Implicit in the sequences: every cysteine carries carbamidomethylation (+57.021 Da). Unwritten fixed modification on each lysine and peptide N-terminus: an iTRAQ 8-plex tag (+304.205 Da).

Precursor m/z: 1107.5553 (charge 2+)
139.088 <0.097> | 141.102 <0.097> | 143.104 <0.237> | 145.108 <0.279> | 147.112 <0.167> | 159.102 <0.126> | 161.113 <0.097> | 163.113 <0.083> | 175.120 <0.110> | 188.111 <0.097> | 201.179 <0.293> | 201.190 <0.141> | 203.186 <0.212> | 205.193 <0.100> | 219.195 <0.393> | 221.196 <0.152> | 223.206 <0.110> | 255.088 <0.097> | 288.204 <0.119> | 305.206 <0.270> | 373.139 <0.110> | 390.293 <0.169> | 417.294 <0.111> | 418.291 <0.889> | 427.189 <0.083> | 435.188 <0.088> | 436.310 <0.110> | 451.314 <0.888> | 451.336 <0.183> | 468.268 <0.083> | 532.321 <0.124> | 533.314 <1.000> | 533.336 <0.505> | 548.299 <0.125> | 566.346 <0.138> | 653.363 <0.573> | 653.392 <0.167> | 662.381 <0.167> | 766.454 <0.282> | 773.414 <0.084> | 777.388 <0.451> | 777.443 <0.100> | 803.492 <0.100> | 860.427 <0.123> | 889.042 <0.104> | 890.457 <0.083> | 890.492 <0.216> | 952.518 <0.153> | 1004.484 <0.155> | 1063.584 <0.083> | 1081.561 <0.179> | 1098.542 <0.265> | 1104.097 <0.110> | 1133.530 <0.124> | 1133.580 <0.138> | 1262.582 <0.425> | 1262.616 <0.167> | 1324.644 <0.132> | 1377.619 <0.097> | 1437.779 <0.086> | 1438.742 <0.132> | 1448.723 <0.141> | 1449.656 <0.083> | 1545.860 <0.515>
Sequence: LN(+0.98)EDINEEWISDK
Certainty: 99%
PTMs: deamidation on N2
Precursor error: -15.9 ppm
Measured neutral mass: 2213.096 Da
Order not fixed by the main ion series: E3-D4, N6-E7
Fragment annotation: 451.314 is y1, 566.346 is y2, 653.363 is y3, 766.454 is y4, 952.518 is y5, 1081.561 is y6, 1324.644 is y8, 1437.779 is y9, 418.291 is b1, 533.314 is b2, 777.388 is b4, 890.492 is b5, 1133.580 is b7, 1262.616 is b8, 1063.584 is y6-H2O, 390.293 is a1, 1098.542 is precursor-H2O++

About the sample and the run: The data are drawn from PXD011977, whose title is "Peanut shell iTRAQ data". Source organism: Arachis hypogaea. Sample conditions: run type: fraction series; material: shell; extract: high-pH reversed-phase peptide fraction; itraq channels: mixed treatment conditions. Proteolytic enzyme: trypsin. The instrument used was TripleTOF 5600.